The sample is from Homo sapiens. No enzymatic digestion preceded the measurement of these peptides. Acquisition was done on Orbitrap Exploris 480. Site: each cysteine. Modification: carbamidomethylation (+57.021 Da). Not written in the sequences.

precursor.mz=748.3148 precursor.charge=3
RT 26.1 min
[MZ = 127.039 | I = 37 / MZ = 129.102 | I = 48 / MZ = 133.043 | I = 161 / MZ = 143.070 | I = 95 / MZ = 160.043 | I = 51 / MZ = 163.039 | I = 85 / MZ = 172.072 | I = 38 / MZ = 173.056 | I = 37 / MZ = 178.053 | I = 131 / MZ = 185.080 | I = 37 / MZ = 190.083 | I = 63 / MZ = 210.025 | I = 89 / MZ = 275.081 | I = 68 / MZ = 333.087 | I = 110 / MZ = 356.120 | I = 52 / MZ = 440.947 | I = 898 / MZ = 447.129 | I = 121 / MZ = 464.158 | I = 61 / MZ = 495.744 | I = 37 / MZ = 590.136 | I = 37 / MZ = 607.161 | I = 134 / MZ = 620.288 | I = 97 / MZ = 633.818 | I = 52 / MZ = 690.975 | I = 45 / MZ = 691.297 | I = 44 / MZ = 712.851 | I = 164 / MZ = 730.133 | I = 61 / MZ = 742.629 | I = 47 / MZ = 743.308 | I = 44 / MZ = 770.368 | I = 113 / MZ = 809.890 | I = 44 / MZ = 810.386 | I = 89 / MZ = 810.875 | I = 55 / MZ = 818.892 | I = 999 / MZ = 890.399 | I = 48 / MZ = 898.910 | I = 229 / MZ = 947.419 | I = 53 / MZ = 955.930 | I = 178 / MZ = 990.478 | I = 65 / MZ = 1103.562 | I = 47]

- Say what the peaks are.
  620.288: y5, 990.478: y8 +NQK, 495.744: y8++, 1103.562: y9 +L, 633.818: y10++ +Y, 712.851: y12++ +GT, 770.368: y13++ +D, 818.892: y14++ +P, 898.910: y15++ +C, 955.930: y16++ +N, 173.056: b2 +DG, 333.087: b3 +C, 447.129: b4 +N, 607.161: b5 +C, 809.890: y14-H2O++, 810.386: y14-NH3++, 890.399: y15-NH3++, 947.419: y16-NH3++, 590.136: b5-NH3, 275.081: int CN, 133.043: imm(C(cam))

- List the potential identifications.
  - DGCNCPDGTYLNQKGECVR - 99%